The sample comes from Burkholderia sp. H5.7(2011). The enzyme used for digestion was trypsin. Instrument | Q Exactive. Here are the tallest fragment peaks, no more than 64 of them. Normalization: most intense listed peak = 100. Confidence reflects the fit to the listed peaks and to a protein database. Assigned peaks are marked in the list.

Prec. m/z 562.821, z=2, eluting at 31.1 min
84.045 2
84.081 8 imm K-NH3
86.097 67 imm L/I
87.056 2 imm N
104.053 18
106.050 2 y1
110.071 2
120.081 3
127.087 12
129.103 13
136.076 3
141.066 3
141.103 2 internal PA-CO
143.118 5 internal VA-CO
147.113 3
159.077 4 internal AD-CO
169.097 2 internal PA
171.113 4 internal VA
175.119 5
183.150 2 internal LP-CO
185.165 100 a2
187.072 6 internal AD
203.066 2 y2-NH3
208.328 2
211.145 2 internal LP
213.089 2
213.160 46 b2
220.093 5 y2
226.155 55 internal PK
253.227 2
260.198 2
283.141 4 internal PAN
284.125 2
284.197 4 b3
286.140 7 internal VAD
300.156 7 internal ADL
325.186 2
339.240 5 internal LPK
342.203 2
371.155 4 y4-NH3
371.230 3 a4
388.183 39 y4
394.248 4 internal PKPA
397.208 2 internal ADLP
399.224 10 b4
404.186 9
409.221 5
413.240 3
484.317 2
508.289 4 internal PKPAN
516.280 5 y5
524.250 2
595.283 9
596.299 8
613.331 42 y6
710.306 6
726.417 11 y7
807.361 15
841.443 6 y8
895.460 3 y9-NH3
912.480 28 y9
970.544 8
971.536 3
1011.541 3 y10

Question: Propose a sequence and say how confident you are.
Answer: LVADLPKPANS [confident, 99%]

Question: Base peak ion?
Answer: The signal at m/z 185.165 is annotated a2: the first 2 residues (LV), charge 1+, minus CO.